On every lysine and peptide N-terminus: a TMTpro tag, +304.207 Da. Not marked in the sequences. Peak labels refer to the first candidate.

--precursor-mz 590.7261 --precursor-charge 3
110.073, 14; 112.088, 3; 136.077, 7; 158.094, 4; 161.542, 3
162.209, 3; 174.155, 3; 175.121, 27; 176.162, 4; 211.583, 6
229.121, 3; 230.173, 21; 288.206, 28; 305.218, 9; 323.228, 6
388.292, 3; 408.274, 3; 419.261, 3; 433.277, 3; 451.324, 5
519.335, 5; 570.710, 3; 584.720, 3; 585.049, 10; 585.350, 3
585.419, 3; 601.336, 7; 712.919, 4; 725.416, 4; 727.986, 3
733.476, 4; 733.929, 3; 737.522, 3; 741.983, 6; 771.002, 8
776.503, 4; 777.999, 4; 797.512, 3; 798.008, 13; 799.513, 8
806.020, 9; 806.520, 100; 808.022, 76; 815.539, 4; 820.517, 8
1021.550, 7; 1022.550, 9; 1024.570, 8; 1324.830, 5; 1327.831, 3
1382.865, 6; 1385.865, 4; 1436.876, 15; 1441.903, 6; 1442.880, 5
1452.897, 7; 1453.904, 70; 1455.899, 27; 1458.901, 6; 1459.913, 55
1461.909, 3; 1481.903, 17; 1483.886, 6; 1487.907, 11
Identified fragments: {"175.121": "y1 +R", "288.206": "y2 +L", "601.336": "y5 +PSE", "737.522": "b1 +K", "585.419": "b2(2+) +K", "741.983": "b5(2+) +PSE", "158.094": "y1-NH3", "733.476": "b5-NH3(2+)", "584.720": "precursor-H2O(3+)", "585.049": "precursor-NH3(3+)", "112.088": "imm. R-NH3", "305.218": "tag ion"}
Sequence: KKPSELR
Estimated probability: 90%
Elemental formula: C61[13C]21H143N15[15N]6O20
Monoisotopic mass: 1769.1345 Da
Mass error: +12.4 ppm
Matched intensity: 15%
Protein: General transcription factor IIF subunit 1 (Gtf2f1, Q3THK3)

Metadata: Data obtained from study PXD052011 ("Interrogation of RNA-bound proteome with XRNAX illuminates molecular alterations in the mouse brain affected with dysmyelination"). Sample origin: Mus musculus. Recorded for this sample: material: whole brain. Proteolytic enzyme: trypsin. Note that the data were acquired on Q Exactive HF-X with HCD fragmentation.